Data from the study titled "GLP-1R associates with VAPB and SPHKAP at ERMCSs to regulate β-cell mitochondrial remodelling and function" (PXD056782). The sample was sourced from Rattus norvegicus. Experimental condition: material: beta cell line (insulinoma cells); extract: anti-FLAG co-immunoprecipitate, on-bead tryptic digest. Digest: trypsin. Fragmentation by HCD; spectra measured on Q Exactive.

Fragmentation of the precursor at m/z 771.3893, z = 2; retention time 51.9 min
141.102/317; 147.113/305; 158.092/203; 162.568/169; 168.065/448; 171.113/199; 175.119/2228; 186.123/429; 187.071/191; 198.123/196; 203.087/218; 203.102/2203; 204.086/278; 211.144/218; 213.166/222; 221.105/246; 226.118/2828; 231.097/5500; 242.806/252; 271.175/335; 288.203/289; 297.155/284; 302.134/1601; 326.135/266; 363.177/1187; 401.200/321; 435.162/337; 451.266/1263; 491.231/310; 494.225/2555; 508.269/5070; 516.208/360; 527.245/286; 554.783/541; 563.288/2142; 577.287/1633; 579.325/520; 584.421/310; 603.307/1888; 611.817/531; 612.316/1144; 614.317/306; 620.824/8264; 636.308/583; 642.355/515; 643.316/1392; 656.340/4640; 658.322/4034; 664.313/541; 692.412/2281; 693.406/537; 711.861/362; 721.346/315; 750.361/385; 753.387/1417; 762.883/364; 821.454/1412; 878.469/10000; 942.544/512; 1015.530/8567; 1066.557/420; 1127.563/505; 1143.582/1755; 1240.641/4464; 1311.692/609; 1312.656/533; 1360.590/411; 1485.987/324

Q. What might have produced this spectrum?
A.
#1 TEAPQHGELQYLR: 0.99

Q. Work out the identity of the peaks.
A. 158.09 (y1-NH3) | 175.12 (y1) | 187.07 (GE internal) | 198.12 (PQ-CO internal) | 203.10 (a2) | 226.12 (PQ internal) | 231.10 (b2) | 271.18 (y2-NH3) | 288.20 (y2) | 297.16 (APQ internal) | 302.13 (b3) | 363.18 (PQH internal) | 451.27 (y3) | 508.27 (y8^2) | 527.25 (b5) | 563.29 (y9-H2O^2) | 579.33 (y4) | 611.82 (y10-H2O^2) | 612.32 (y10-NH3^2) | 620.82 (y10^2) | 656.34 (y11^2) | 692.41 (y5) | 711.86 (y12-H2O^2) | 821.45 (y6) | 878.47 (y7) | 1015.53 (y8) | 1143.58 (y9) | 1240.64 (y10)

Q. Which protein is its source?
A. Thymidylate synthase (Tyms, P45352), residues 17 to 29.